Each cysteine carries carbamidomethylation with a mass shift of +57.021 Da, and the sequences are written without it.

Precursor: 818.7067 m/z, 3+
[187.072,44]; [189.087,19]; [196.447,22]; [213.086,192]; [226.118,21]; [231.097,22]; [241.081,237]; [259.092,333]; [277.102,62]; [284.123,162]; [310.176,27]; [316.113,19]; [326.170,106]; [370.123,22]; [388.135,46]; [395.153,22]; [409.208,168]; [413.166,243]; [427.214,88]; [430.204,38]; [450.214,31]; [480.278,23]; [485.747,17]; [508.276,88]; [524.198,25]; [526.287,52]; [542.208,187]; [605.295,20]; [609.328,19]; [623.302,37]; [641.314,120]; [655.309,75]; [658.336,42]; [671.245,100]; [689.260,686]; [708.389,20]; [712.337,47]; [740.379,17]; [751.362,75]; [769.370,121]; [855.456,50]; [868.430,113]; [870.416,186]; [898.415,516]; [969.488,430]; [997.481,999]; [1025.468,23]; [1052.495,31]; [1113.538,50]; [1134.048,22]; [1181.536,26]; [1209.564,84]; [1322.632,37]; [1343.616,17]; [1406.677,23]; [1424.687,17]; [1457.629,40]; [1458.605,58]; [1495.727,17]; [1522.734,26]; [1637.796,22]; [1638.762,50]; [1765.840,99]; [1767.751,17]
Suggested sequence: GSERPQGWVPDLTVDQPGEEEE
Conf.: 99%
Also possible: none close
Chemical formula: C104H156N28O41
Calculated monoisotopic mass: 2453.0983 Da
Mass error: -0.0 ppm
Intensity explained: 75%
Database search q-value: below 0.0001
Protein match: Translin (SMACR_07408, A0A8S8ZIA9)
Species: Sordaria macrospora
Annotated peaks:
  187.072 int(GE)
  213.086 int(PD)
  226.118 int(PQ)
  259.092 y(2)-H2O
  277.102 y(2)
  284.123 int(PGE)
  316.113 int(GEE)
  326.170 int(PDL)
  388.135 y(3)-H2O
  413.166 int(PGEE)
  430.204 b(4)
  526.287 int(PDLTV)
  542.208 int(PGEEE)
  605.295 b(11) 2+
  641.314 int(PDLTVD)
  655.309 b(6)
  671.245 y(6)-H2O
  689.260 y(6)
  712.337 b(7)
  870.416 a(8)
  898.415 b(8)
  969.488 a(9)
  997.481 b(9)
  1209.564 b(11)
  1322.632 b(12)
  1406.677 b(13)-NH3
  1457.629 y(13)
  1637.796 b(15)
  1765.840 b(16)

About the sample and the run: Taxon: Sordaria macrospora. Recorded for this sample: strain: R19027 (wild type); genotype: wild type; genome: PRJNA391581; material: mycelium; time: 7 days; medium: BMM liquid medium; method: trypsin digestion, pH 8. Digest: trypsin.